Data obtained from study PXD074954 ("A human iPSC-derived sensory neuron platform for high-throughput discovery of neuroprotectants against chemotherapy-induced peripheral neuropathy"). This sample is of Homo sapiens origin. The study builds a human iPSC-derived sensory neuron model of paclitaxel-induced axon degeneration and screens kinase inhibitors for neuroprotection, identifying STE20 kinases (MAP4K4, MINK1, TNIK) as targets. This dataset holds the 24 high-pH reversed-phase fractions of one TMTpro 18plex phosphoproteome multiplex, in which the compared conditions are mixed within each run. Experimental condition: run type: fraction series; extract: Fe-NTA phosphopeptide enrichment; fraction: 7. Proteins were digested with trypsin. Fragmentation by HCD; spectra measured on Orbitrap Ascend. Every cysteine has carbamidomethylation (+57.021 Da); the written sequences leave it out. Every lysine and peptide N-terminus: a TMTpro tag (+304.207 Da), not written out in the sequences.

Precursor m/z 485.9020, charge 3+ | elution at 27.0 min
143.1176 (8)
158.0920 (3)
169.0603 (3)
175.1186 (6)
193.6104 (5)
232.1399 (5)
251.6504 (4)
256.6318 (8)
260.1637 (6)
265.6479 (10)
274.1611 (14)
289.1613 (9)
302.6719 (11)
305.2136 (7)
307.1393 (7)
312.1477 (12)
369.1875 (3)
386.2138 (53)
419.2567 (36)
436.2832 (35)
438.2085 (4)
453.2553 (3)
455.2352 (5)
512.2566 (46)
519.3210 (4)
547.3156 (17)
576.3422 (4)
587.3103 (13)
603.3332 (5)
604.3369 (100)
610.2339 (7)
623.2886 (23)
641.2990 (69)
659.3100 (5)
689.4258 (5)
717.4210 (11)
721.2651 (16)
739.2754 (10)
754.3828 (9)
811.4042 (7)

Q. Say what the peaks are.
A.
- 175.1186: y1+ +R
- 232.1399: y2+ +G
- 289.1613: y3+ +G
- 386.2138: y4+ +P
- 193.6104: y4++
- 610.2339: y6+ +GS(ph)
- 739.2754: y7+ +E
- 419.2567: b1+ +N
- 547.3156: b2+ +Q
- 604.3369: b3+ +G
- 717.4210: b4+ +I
- 158.0920: y1-NH3+
- 369.1875: y4-NH3+
- 455.2352: y5-H3PO4+
- 512.2566: y6-H3PO4+
- 256.6318: y6-H3PO4++
- 641.2990: y7-H3PO4+
- 721.2651: y7-H2O+
- 754.3828: y8-H3PO4+
- 811.4042: y9-H3PO4+
- 587.3103: b3-NH3+
- 519.3210: a2+
- 576.3422: a3+
- 689.4258: a4+
- 305.2136: tag ion

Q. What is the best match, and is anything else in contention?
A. NQGIEGS(ph)PGGR
Est. probability: 99%